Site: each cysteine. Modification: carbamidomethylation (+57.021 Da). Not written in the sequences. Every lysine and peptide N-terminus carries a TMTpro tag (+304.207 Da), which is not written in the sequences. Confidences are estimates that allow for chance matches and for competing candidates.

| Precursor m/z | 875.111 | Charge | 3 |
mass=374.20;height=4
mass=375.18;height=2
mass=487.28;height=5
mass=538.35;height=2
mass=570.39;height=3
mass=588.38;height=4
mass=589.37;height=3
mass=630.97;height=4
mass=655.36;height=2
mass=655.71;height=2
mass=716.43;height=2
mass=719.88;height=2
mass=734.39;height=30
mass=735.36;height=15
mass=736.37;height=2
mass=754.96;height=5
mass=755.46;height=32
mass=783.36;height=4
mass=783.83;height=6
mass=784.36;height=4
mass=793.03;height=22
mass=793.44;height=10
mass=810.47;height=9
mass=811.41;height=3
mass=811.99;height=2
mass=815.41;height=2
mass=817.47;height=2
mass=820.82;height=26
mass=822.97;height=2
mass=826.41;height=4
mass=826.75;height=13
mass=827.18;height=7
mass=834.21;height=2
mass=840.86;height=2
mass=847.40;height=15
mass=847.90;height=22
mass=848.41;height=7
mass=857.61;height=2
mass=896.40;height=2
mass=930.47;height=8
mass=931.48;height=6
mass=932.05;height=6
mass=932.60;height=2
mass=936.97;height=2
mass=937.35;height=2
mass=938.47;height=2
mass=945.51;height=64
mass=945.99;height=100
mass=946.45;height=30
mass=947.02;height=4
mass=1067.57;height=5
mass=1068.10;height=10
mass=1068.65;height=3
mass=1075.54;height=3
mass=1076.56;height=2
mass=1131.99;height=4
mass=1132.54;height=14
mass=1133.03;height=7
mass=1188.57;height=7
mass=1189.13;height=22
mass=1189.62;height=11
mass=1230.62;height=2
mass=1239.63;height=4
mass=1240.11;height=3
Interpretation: VYAGDQHPHGAQQPVPFEITQ
Assignment confidence: firm, 99%
Mods: only the fixed ones
Formula: C112[13C]7H176N30[15N]2O35
Calculated monoisotopic mass: 2622.3151 Da
Intensity explained: 43%
From protein: Large ribosomal subunit protein uL13 (rplM, A0A291QEI3)
Taxon: Streptomyces formicae
Observed mass: 2622.311 Da
Ions assigned:
- 655.36: b9^2
- 734.39: y6
- 735.36: y6 isotope
- 755.46: b18^3
- 783.36: b12^2
- 793.03: b19^3
- 810.47: b5
- 811.41: b5 isotope
- 826.75: b20^3
- 847.90: b13^2
- 930.47: y8
- 931.48: y8 isotope
- 945.51: b15^2
- 1067.57: b17^2
- 1075.54: b7
- 1076.56: b7 isotope
- 1132.54: b18^2
- 1188.57: b19^2

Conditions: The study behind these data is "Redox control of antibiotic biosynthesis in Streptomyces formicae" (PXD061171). Source species: Streptomyces formicae. The sample: material: whole-cell biomass; medium: SFM agar; time: 5 days growth. enzyme=trypsin. Instrument: Orbitrap Eclipse (fragmentation by CID). The fragment scans are low resolution (about ±0.5 m/z).